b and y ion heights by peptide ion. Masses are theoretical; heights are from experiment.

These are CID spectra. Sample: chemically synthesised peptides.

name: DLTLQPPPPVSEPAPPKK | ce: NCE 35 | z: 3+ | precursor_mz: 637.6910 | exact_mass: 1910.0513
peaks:
* 229.118 1 b2
* 235.160 1 y4^2
* 275.208 1 y2
* 319.205 1 y6^2
* 330.166 4 b3
* 372.261 1 y3
* 427.243 1 y8^2
* 443.250 5 b4
* 469.313 1 y4
* 525.303 1 y10^2
* 540.350 1 y5
* 571.309 13 b5
* 573.830 2 y11^2
* 622.356 4 y12^2
* 637.403 1 y6
* 668.361 1 b6
* 670.882 100 y13^2
* 734.912 20 y14^2
* 765.414 1 b7
* 766.446 1 y7
* 791.454 7 y15^2
* 841.977 6 y16^2
* 853.478 1 y8
* 862.467 1 b8
* 882.980 1 b17^2
* 898.519 1 y17^2
* 952.546 1 y9
* 959.520 1 b9
* 1049.599 1 y10
* 1058.588 1 b10
* 1145.620 1 b11
* 1146.652 1 y11
* 1243.704 1 y12
* 1274.663 1 b12
* 1340.757 1 y13

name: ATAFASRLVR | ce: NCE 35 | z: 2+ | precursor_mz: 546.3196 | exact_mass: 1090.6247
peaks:
* 173.092 8 b2
* 175.119 46 y1
* 244.129 7 b3
* 274.187 9 y2
* 351.224 4 y6^2
* 353.188 6 b7^2
* 387.271 20 y3
* 391.198 7 b4
* 424.759 17 y7^2
* 459.264 11 b9^2
* 460.277 37 y8^2
* 462.235 7 b5
* 510.801 19 y9^2
* 549.267 1 b6
* 630.405 7 y5
* 701.442 13 y6
* 705.368 16 b7
* 818.452 20 b8
* 848.510 11 y7
* 917.520 100 b9
* 919.547 10 y8

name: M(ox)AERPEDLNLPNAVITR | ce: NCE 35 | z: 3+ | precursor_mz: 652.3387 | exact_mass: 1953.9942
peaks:
* 195.129 1 y3^2
* 219.080 1 b2
* 276.167 2 y2
* 280.182 1 y5^2
* 301.142 1 b5^2
* 337.203 1 y6^2
* 348.122 1 b3
* 385.730 26 y7^2
* 389.251 8 y3
* 423.177 1 b7^2
* 442.272 5 y8^2
* 479.719 8 b8^2
* 488.319 6 y4
* 499.293 1 y9^2
* 504.223 1 b4
* 536.740 53 b9^2
* 555.835 1 y10^2
* 559.356 5 y5
* 593.282 100 b10^2
* 601.276 1 b5
* 613.349 1 y11^2
* 641.808 3 b11^2
* 673.399 6 y6
* 698.830 1 b12^2
* 726.396 3 y13^2
* 730.319 1 b6
* 734.348 6 b13^2
* 770.452 91 y7
* 783.883 6 b14^2
* 804.447 1 y14^2
* 840.425 4 b15^2
* 845.346 2 b7
* 868.968 2 y15^2
* 883.536 5 y8
* 890.949 2 b16^2
* 904.487 1 y16^2
* 958.430 4 b8
* 997.579 3 y9
* 1072.473 8 b9
* 1110.663 1 y10
* 1185.557 14 b10
* 1225.690 1 y11
* 1451.785 1 y13

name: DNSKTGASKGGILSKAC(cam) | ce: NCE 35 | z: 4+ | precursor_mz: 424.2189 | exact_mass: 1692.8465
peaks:
* 179.048 7 y1
* 223.106 1 b4^2
* 230.077 14 b2
* 233.110 7 y4^2
* 250.086 4 y2
* 273.630 2 b5^2
* 289.652 31 y5^2
* 297.151 1 b9^3
* 302.140 1 b6^2
* 316.158 2 b10^3
* 317.109 2 b3
* 335.165 3 b11^3
* 337.659 3 b7^2
* 364.534 22 y11^3
* 372.860 5 b12^3
* 374.705 3 y7^2
* 378.181 11 y3
* 381.175 6 b8^2
* 383.541 5 y12^3
* 403.215 31 y8^2
* 417.224 7 y13^3
* 439.565 3 b14^3
* 445.204 4 b4
* 445.222 4 b9^2
* 459.922 11 y14^3
* 465.213 100 y4
* 467.263 11 y9^2
* 473.733 4 b10^2
* 482.263 11 b15^3
* 502.244 6 b11^2
* 510.779 13 y10^2
* 526.947 21 y16^3
* 546.252 51 b5
* 546.298 51 y11^2
* 558.786 38 b12^2
* 574.808 8 y12^2
* 578.297 16 y5
* 603.273 1 b6
* 615.328 6 b13^2
* 625.332 9 y13^2
* 674.310 2 b7
* 689.380 1 y14^2
* 691.381 1 y6
* 748.402 1 y7
* 761.342 2 b8
* 805.424 1 y8
* 889.437 1 b9
* 933.519 1 y9

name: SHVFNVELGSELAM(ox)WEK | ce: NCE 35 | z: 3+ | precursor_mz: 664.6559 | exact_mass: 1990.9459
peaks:
* 225.098 2 b2
* 236.121 1 b4^2
* 276.155 4 y2
* 293.143 1 b5^2
* 305.139 1 y4^2
* 324.167 3 b3
* 342.677 2 b6^2
* 397.199 3 y6^2
* 407.198 7 b7^2
* 462.235 25 y3
* 463.740 9 b8^2
* 471.235 2 b4
* 492.251 8 b9^2
* 505.237 5 y8^2
* 533.747 7 y9^2
* 535.767 5 b10^2
* 585.278 5 b5
* 590.289 15 y10^2
* 600.288 26 b11^2
* 609.270 35 y4
* 656.830 41 b12^2
* 680.307 54 y5
* 684.346 10 b6
* 692.349 23 b13^2
* 704.345 2 y12^2
* 761.366 3 y13^2
* 765.867 37 b14^2
* 793.391 25 y6
* 813.389 17 b7
* 834.901 2 y14^2
* 858.906 22 b15^2
* 884.435 2 y15^2
* 922.434 12 y7
* 923.427 100 b16^2
* 926.473 12 b8
* 983.495 5 b9
* 1009.466 5 y8
* 1066.487 12 y9
* 1070.526 1 b10
* 1179.571 3 y10
* 1199.569 4 b11
* 1308.614 1 y11

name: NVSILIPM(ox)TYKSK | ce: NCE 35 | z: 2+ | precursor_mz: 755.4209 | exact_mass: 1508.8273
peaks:
* 214.119 1 b2
* 234.145 1 y2
* 301.151 2 b3
* 362.240 2 y3
* 414.235 5 b4
* 435.723 1 y7^2
* 492.265 4 y8^2
* 525.303 2 y4
* 527.319 19 b5
* 605.349 12 y10^2
* 626.351 6 y5
* 640.403 13 b6
* 648.865 22 y11^2
* 682.368 2 b12^2
* 698.399 4 y12^2
* 737.456 15 b7
* 773.386 1 y6
* 870.439 100 y7
* 884.491 1 b8
* 983.523 33 y8
* 985.539 1 b9
* 1096.607 32 y9
* 1148.602 2 b10
* 1209.691 5 y10
* 1276.697 1 b11
* 1296.723 14 y11
* 1363.729 2 b12

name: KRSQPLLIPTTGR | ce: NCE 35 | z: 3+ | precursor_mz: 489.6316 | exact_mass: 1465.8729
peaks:
* 143.105 1 b2^2
* 167.098 1 y3^2
* 175.119 5 y1
* 232.140 1 y2
* 250.651 1 b4^2
* 266.148 26 y5^2
* 285.203 1 b2
* 299.177 1 b5^2
* 322.690 6 y6^2
* 333.188 5 y3
* 355.719 17 b6^2
* 372.235 2 b3
* 379.232 1 y7^2
* 412.261 32 b7^2
* 434.236 8 y4
* 468.803 92 b8^2
* 484.300 6 y9^2
* 500.294 4 b4
* 517.329 3 b9^2
* 531.289 100 y5
* 548.330 2 y10^2
* 567.853 2 b10^2
* 591.846 2 y11^2
* 597.347 3 b5
* 618.377 2 b11^2
* 644.373 13 y6
* 710.431 3 b6
* 757.457 10 y7
* 823.515 7 b7
* 870.541 1 y8
* 936.599 9 b8
* 967.594 1 y9
* 1033.652 1 b9

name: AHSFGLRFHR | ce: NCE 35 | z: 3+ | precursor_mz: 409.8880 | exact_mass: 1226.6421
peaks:
* 175.119 9 y1
* 209.103 33 b2
* 230.127 1 y3^2
* 296.135 3 b3
* 307.158 1 b6^2
* 308.177 1 y4^2
* 312.178 1 y2
* 364.719 1 y5^2
* 385.209 1 b7^2
* 393.230 4 y6^2
* 443.204 1 b4
* 458.743 4 b8^2
* 459.246 4 y3
* 466.764 16 y7^2
* 500.225 1 b5
* 510.280 100 y8^2
* 527.273 5 b9^2
* 578.810 5 y9^2
* 613.309 1 b6
* 615.347 1 y4
* 728.431 1 y5
* 769.410 1 b7
* 785.453 1 y6
* 916.479 1 b8

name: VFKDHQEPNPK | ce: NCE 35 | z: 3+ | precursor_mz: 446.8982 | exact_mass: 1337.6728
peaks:
* 147.113 1 y1
* 228.134 2 y4^2
* 244.166 13 y2
* 245.637 1 b4^2
* 247.144 11 b2
* 292.656 1 y5^2
* 314.166 4 b5^2
* 356.685 7 y6^2
* 358.208 2 y3
* 375.239 1 b3
* 378.195 9 b6^2
* 425.214 12 y7^2
* 442.717 1 b7^2
* 455.261 17 y4
* 482.728 15 y8^2
* 490.266 4 b4
* 491.243 2 b8^2
* 546.775 100 y9^2
* 548.265 23 b9^2
* 584.304 7 y5
* 596.791 7 b10^2
* 620.309 90 y10^2
* 627.325 11 b5
* 712.362 4 y6
* 755.383 1 b6
* 849.421 5 y7
* 884.426 1 b7
* 964.448 2 y8
* 981.479 1 b8
* 1095.522 1 b9

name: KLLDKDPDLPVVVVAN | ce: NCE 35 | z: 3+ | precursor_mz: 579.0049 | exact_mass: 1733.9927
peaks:
* 204.098 3 y2
* 242.186 1 b2
* 303.166 3 y3
* 355.270 1 b3
* 357.213 1 b6^2
* 402.235 1 y4
* 463.253 1 b8^2
* 470.297 1 b4
* 501.303 1 y5
* 519.795 1 b9^2
* 568.322 1 b10^2
* 598.392 1 b5
* 600.372 1 y6
* 617.856 1 b11^2
* 633.359 1 y12^2
* 667.390 7 b12^2
* 690.872 1 y13^2
* 697.424 1 y7
* 713.419 1 b6
* 716.924 45 b13^2
* 747.414 1 y14^2
* 766.458 54 b14^2
* 801.977 100 b15^2
* 803.956 3 y15^2
* 810.472 1 b7
* 810.508 1 y8
* 925.499 1 b8
* 925.535 1 y9
* 1022.588 1 y10
* 1038.583 1 b9
* 1135.636 1 b10
* 1137.615 1 y11
* 1333.773 1 b12

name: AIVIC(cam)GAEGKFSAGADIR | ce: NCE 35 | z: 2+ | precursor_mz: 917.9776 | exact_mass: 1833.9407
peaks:
* 284.197 6 b3
* 288.203 57 y2
* 397.281 6 b4
* 403.230 3 y3
* 474.267 3 y4
* 500.268 1 b10^2
* 511.275 1 y10^2
* 531.289 13 y5
* 557.312 4 b5
* 602.326 11 y6
* 611.315 1 y12^2
* 614.333 2 b6
* 617.318 1 b12^2
* 639.826 2 y13^2
* 681.348 1 b14^2
* 685.370 9 b7
* 689.358 29 y7
* 719.841 27 y14^2
* 774.380 1 b16^2
* 776.383 49 y15^2
* 814.413 12 b8
* 825.917 42 y16^2
* 830.922 3 b17^2
* 836.426 49 y8
* 871.434 7 b9
* 882.459 5 y17^2
* 964.521 12 y9
* 999.529 6 b10
* 1021.543 59 y10
* 1146.598 18 b11
* 1150.585 31 y11
* 1221.622 11 y12
* 1233.630 5 b12
* 1278.644 52 y13
* 1304.667 9 b13
* 1361.688 4 b14
* 1432.725 4 b15
* 1438.674 37 y14
* 1547.752 100 b16
* 1551.758 12 y15
* 1650.827 2 y16
* 1660.836 6 b17

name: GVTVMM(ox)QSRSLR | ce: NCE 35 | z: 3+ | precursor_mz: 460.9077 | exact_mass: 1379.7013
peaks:
* 157.097 6 b2
* 175.119 2 y1
* 188.121 1 y3^2
* 258.145 5 b3
* 266.172 1 y4^2
* 288.203 1 y2
* 309.688 2 y5^2
* 357.213 5 b4
* 373.717 2 y6^2
* 375.235 15 y3
* 447.235 7 y7^2
* 488.254 2 b5
* 512.755 32 y8^2
* 531.336 1 y4
* 547.260 1 b10^2
* 562.289 26 y9^2
* 603.802 2 b11^2
* 612.813 100 y10^2
* 618.368 1 y5
* 635.289 6 b6
* 662.347 1 y11^2
* 746.427 1 y6
* 763.348 1 b7
* 850.380 1 b8